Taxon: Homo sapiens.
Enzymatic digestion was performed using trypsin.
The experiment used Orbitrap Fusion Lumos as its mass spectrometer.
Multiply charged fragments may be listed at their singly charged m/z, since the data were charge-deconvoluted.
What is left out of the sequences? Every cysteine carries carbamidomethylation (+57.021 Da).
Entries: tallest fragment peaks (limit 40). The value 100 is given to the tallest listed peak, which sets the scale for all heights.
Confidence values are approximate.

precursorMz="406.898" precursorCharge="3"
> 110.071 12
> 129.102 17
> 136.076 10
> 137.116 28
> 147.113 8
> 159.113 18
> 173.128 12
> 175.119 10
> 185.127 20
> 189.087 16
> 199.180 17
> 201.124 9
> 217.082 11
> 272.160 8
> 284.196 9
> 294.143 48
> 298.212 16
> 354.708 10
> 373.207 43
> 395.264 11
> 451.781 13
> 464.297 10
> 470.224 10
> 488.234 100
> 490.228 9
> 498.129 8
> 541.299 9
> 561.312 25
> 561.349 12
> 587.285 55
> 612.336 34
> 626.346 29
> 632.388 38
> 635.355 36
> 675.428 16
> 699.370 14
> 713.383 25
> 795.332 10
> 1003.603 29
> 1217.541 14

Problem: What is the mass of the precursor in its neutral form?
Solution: Result 1217.672 Da; calc: (m/z − 1.00728) × 3.

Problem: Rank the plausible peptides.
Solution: VK[Label:13C(6)15N(2)]VEPAVDTSR[Label:13C(6)15N(4)] (high)

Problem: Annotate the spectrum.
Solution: 185.127 [y1], 272.160 [y2], 373.207 [y3], 488.234 [y4], 464.297 [b4], 561.349 [b5], 632.388 [b6], 470.224 [y4-H2O]

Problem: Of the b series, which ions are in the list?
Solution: b4, b5 and b6.

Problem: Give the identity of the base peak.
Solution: m/z 488.234 is due to y4, that is, the last 4 residues (DTSR), charge 1+.